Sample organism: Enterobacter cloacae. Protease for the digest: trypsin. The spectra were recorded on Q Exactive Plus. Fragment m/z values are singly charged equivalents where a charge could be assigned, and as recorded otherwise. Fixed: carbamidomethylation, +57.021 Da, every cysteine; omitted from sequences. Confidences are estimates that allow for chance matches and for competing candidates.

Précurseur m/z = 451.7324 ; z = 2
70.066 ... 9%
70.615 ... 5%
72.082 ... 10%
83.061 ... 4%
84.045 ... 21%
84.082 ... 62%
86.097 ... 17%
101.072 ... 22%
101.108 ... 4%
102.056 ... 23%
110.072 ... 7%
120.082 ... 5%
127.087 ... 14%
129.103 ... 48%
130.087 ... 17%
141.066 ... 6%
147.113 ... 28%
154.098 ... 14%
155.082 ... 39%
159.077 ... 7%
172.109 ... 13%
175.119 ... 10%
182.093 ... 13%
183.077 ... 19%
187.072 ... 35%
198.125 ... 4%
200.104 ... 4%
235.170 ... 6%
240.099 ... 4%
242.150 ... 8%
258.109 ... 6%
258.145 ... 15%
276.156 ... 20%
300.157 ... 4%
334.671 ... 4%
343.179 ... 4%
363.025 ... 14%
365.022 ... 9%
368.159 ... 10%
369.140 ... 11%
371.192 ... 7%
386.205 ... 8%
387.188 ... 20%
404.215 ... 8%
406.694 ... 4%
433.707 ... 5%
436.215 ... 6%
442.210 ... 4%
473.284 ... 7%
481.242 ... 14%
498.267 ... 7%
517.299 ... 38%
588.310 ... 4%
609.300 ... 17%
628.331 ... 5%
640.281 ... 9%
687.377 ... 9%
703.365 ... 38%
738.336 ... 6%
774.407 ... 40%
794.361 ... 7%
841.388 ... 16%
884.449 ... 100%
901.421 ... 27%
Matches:
  QAGELQEK [0.99]
Mods: none | Calculated monoisotopic mass: 901.4505 Da | Backbone bonds with an ion: 6 of 7 | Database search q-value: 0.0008 | Protein: Small ribosomal subunit protein uS5 (rpsE, A0A0P8LC98) | Protein's organism: Enterobacter cloacae | Neutral mass: 901.450 Da
Peaks accounted for:
84.045 imm. E-H2O
84.082 imm. K-NH3
86.097 imm. L/I
101.072 a1
101.108 imm. K
102.056 imm. E
129.103 y1-H2O
130.087 y1-NH3
147.113 y1
172.109 a2
182.093 b2-H2O
183.077 b2-NH3
200.104 b2
240.099 b3-NH3
258.109 int. AGE
258.145 y2-H2O
276.156 y2
300.157 int. GEL
343.179 y6-H2O++
368.159 b4-H2O
369.140 b4-NH3
371.192 int. ELQ
386.205 y3-H2O
387.188 y3-NH3
404.215 y3
481.242 b5-H2O
517.299 y4
609.300 b6-H2O
628.331 y5-H2O
703.365 y6
738.336 b7-H2O
774.407 y7